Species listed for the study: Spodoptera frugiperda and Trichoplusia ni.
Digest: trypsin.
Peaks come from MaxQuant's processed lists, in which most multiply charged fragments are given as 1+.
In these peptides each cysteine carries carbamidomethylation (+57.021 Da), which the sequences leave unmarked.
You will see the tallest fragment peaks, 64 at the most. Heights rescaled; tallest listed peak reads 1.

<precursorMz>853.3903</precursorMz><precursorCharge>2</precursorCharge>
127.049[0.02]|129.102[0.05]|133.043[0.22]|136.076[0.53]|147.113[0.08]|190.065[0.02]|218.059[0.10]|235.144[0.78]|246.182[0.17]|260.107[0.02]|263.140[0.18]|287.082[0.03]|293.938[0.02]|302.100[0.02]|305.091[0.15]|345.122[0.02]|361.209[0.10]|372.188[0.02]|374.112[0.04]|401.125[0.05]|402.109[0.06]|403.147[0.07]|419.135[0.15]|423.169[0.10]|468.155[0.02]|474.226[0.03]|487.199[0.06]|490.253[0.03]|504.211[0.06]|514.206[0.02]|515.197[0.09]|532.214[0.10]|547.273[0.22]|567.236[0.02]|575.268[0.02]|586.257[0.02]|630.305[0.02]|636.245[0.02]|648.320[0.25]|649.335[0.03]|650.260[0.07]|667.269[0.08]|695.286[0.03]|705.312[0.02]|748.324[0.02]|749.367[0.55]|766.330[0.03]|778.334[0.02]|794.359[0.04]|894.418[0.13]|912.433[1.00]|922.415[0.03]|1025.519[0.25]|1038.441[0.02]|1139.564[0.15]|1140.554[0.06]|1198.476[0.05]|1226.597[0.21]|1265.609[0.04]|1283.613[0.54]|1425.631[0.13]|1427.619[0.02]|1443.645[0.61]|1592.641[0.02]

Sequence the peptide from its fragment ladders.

Given a precursor m/z of 853.3903 and a charge of 2+, the neutral mass equals 1704.766 Da.

From a start of water plus a proton (19.018), the y ions read from the C-terminal end:
y1 147.113: +128.095 = K
y2 246.182: +99.069 = V
y3 361.209: +115.027 = D
y4 490.253: +129.044 = E
y5 547.273: +57.020 = G
y6 648.320: +101.047 = T
y7 749.367: +101.047 = T
y8 912.433: +163.066 = Y
y9 1025.519: +113.086 = L/I
y10 1139.564: +114.045 = N
y11 1226.597: +87.033 = S
y12 1283.613: +57.016 = G
y13 1443.645: +160.032 = C(+57.02)
From the end of the y ladder to the whole peptide (MH+): 262.13 = maybe V + Y; order not shown

With a proton (1.007) as the starting point, the b ladder from the N-terminus reads:
b2 263.140: +262.133 = maybe V + Y; order not shown
b3 423.169: +160.029 = C(+57.02)
b(n) 794.359: +371.190 = unidentified residues

Together the steps give <gap 262.133>CGSNLYTTGEDVK, with each open stretch written as its mass. L is written for L/I.

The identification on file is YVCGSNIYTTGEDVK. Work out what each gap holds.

Gap 262.133 -> YV (262.132)
Peptide mass: 1704.767 Da (calculated).

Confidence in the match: 99%
Marked peaks:
147.113	y1
246.182	y2
361.209	y3
490.253	y4
547.273	y5
648.320	y6
749.367	y7
912.433	y8
1025.519	y9
1139.564	y10
1226.597	y11
1283.613	y12
1443.645	y13
263.140	b2
423.169	b3
794.359	b7
129.102	y1-18
630.305	y6-18
894.418	y8-18
1265.609	y12-18
1425.631	y13-18
235.144	a2
190.065	internal-CG-28
218.059	internal-CG
260.107	internal-VC
287.082	internal-CGS-18
302.100	internal-GED
305.091	internal-CGS
372.188	internal-GSNI
403.147	internal-TGED
419.135	internal-CGSN
133.043	C(cam) immonium
136.076	Y immonium